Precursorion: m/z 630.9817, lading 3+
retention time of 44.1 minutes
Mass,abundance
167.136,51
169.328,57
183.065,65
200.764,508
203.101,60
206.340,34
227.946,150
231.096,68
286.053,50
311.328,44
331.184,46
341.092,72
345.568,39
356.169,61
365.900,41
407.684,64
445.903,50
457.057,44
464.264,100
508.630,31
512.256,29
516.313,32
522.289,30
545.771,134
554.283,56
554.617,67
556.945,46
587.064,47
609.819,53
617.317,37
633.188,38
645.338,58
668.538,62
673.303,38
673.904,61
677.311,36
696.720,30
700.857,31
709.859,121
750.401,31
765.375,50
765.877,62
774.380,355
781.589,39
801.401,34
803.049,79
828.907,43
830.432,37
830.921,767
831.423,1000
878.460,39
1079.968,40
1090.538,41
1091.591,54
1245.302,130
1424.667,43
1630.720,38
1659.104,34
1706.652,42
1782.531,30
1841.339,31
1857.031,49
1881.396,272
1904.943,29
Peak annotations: y4 = 522.289 | y6 = 750.401 | y8 = 878.460 | y10 = 1090.538 | y10 2+ = 545.771 | y11 2+ = 609.819 | y12 2+ = 645.338 | y13 2+ = 709.859 | y14 2+ = 774.380 | y15 2+ = 830.921 | y15 3+ = 554.283 | b2 = 231.096 | b6 = 673.303 | b7 = 801.401 | y13-H2O 2+ = 700.857 | y14-H2O 2+ = 765.375 | a2 = 203.101 | y15 3+ isotope = 554.617 | y14-H2O 2+ isotope = 765.877 | y15 2+ isotope = 831.423
Best candidate: TEIEEAKPN(+0.98)GALDEVFK
ID confidence: 95%
Elemental formula: C83H131N19O31; Calculated monoisotopic mass: 1889.9258 Da; Intensity explained: 52%; Bonds covered: 9 of 16; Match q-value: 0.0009; Neutral mass: 1889.923 Da; Stretches of unproven order: T1-E2, P8-N9, G10-A11, L12-D13, E14-K17

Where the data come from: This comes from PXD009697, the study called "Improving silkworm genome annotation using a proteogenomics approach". Sample from Bombyx mori. enzyme=trypsin. Source instrument: LTQ Orbitrap.